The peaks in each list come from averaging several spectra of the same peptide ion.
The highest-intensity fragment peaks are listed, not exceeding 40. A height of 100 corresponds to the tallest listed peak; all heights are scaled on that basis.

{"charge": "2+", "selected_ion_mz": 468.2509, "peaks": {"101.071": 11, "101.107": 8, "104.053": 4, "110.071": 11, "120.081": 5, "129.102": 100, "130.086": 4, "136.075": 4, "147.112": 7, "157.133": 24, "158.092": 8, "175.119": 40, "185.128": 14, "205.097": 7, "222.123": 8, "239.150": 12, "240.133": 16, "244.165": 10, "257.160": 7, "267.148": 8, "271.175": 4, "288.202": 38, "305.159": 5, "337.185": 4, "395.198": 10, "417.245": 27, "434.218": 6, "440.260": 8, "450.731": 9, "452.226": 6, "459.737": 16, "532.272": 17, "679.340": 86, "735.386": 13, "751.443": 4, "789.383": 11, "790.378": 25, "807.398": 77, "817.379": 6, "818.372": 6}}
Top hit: KQFDELR, probability 99%
PTMs: none; Chemical formula: C41H66N12O13; Matched intensity: 61%; Protein match: Cytochrome c-type protein TorC (torC, P33226)
Explained peaks: 101.07 Q immonium, 101.11 a1, 120.08 F immonium, 158.09 y1-NH3, 175.12 y1, 239.15 b2-H2O, 240.13 b2-NH3, 257.16 b2, 271.18 y2-NH3, 288.20 y2, 395.20 y6-H2O++, 417.25 y3, 459.74 prec-NH3++, 532.27 y4, 679.34 y5, 789.38 y6-H2O, 790.38 y6-NH3, 807.40 y6

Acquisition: Species: Escherichia coli. Fragmentation was done with HCD.